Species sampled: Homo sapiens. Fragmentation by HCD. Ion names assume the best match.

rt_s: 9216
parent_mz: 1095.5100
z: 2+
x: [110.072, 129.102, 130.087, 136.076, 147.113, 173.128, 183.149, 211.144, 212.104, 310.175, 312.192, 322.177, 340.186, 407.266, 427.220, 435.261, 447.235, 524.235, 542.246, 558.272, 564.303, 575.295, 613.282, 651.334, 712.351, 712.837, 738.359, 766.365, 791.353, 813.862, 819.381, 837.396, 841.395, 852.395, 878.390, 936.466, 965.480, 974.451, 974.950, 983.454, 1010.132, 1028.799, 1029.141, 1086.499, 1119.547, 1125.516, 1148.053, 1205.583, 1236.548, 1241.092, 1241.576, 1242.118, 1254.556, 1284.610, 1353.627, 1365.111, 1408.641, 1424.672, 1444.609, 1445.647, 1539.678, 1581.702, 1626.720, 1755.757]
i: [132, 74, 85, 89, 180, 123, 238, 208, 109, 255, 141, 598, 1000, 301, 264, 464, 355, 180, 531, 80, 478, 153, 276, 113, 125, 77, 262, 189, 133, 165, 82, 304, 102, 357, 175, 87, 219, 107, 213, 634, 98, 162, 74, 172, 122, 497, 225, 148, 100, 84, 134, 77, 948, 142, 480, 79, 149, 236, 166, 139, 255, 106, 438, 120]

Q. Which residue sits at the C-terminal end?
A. Lysine, written K.

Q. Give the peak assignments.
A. 147.113 [y1 +K]; 310.175 [y2 +Y]; 447.235 [y3 +H]; 575.295 [y4 +Q]; 738.359 [y5 +Y]; 852.395 [y6 +N]; 965.480 [y7 +L]; 1125.516 [y8 +C(cam)]; 1254.556 [y9 +E]; 1353.627 [y10 +V]; 1424.672 [y11 +A]; 712.837 [y11^2]; 1539.678 [y12 +D]; 1626.720 [y13 +S]; 813.862 [y13^2]; 1755.757 [y14 +E]; 878.390 [y14^2]; 983.454 [y16^2 +PL]; 322.177 [b3 +(pyro)-QLP]; 435.261 [b4 +L]; 564.303 [b5 +E]; 651.334 [b6 +S]; 766.365 [b7 +D]; 837.396 [b8 +A]; 936.466 [b9 +V]; 129.102 [y1-H2O]; 130.087 [y1-NH3]; 558.272 [y4-NH3]; 1236.548 [y9-H2O]; 974.451 [y16-H2O^2]; 974.950 [y16-NH3^2]; 819.381 [b8-H2O]; 407.266 [a4]; 1086.499 [prec-H2O^2]; 183.149 [int LP-CO]; 211.144 [int LP]; 340.186 [int PLE]; 427.220 [int PLES]; 542.246 [int PLESD]; 613.282 [int PLESDA]; 110.072 [Imm-H]; 136.076 [Imm-Y]

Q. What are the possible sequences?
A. (pyro)-QLPLESDAVEC(cam)LNYQHYK (99%)

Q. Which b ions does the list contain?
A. b3, b4, b5, b6, b7, b8 and b9.

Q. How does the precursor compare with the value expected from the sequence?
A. Theoretical m/z = 1095.5122, thus error = -2.0 ppm.

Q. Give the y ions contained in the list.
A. y1, y2, y3, y4, y5, y6, y7, y8, y9, y10, y11, y12, y13, y14 and y16.